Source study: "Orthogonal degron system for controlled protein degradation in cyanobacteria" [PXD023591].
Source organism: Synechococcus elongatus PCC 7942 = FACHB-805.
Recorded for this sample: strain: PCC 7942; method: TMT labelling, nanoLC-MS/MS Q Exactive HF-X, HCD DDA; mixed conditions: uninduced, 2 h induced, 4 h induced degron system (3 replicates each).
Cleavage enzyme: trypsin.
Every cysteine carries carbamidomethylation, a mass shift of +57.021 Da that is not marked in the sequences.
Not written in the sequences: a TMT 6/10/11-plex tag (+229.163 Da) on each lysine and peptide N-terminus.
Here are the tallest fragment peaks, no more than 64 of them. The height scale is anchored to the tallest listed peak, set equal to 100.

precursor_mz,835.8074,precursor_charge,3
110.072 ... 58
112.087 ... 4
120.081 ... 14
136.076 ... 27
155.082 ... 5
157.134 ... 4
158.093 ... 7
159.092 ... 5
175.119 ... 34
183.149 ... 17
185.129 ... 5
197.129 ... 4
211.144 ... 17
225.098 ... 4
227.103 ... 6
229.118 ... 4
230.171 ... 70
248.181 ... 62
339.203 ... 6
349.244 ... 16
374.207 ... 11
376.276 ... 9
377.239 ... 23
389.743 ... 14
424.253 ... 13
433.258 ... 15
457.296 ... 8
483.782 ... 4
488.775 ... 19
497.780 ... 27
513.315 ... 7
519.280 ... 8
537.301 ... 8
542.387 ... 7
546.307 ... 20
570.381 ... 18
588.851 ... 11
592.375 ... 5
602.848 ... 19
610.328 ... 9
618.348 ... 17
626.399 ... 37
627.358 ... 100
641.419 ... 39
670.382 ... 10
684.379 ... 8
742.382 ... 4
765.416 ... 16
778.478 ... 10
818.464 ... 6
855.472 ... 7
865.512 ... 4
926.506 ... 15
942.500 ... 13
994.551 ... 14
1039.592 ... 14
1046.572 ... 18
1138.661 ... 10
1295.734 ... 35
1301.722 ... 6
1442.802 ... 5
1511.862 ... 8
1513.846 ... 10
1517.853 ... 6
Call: GLGIAHSEPLYVIAIDPIQNR (prob. 99%)
Modified residues: only the fixed ones
Molecular formula: C111[13C]4H186N29[15N]O32
Monoisotopic mass: 2504.3954 Da
Precursor mass error: +2.0 ppm
Explained intensity: 67%
From protein: tRNA-specific 2-thiouridylase MnmA (mnmA, Q31N30)
Location: 240-260
Protein's organism: Synechococcus elongatus
Observed mass: 2504.400 Da
Residues whose order the peaks leave open: G1-G3, P17-N20
Ion assignments: 110.072 H immonium; 112.087 R-17 immonium; 136.076 Y immonium; 157.134 int IA-28; 158.093 y1-17; 175.119 y1; 183.149 int PL-28; 185.129 int IA; 211.144 int PL; 225.098 int HS; 227.103 int EP; 229.118 int ID; 230.171 whole tag; 339.203 int PIQ; 374.207 int PLY; 389.743 b6^2; 424.253 b7-18^2; 433.258 b7^2; 457.296 b3; 488.775 b8-18^2; 497.780 b8^2; 537.301 b9-18^2; 542.387 a4; 546.307 b9^2; 570.381 b4; 602.848 b10^2; 610.328 y5-17; 627.358 y5; 641.419 b5; 684.379 b11^2; 742.382 y6; 778.478 b6; 855.472 y7; 865.512 b7; 926.506 y8; 994.551 b8; 1039.592 y9; 1138.661 y10; 1301.722 y11; 1511.862 y13
Probably co-isolated: FPTTAAIDIPAGLR (2+, m/z 836.49): 513.315 y5; 626.399 y6; 818.464 b6; 1046.572 b8; 1295.734 y13